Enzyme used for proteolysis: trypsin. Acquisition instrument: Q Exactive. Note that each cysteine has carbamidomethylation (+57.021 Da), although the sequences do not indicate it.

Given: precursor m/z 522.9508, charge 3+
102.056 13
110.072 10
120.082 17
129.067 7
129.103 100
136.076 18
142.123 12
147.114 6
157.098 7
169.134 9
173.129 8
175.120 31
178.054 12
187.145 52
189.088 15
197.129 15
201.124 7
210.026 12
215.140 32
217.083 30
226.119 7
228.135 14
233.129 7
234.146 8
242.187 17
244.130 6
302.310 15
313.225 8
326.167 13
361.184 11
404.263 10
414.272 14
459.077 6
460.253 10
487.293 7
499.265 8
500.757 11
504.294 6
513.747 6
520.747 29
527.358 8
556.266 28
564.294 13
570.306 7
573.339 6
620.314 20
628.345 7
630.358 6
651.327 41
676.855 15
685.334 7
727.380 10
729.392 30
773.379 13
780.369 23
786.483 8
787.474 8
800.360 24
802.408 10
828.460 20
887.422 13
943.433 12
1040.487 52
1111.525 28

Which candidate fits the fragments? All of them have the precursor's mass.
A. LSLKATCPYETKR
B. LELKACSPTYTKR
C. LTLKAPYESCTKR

C
Matched b and y ions stand at 4 for A, 5 for B and 17 for C.

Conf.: 0.99
Explained peaks: 102.056 = imm(E); 136.076 = imm(Y); 175.120 = y1; 187.145 = a2; 189.088 = ES-CO internal; 197.129 = b2-H2O; 215.140 = b2; 217.083 = ES internal; 242.187 = LK internal; 313.225 = LKA internal; 326.167 = y5++; 404.263 = y3; 414.272 = TLKA internal; 520.747 = y8++; 527.358 = b5; 556.266 = y9++; 564.294 = y4; 620.314 = y10++; 651.327 = y5; 676.855 = y11++; 727.380 = y12++; 780.369 = y6; 787.474 = b7; 943.433 = y7; 1040.487 = y8; 1111.525 = y9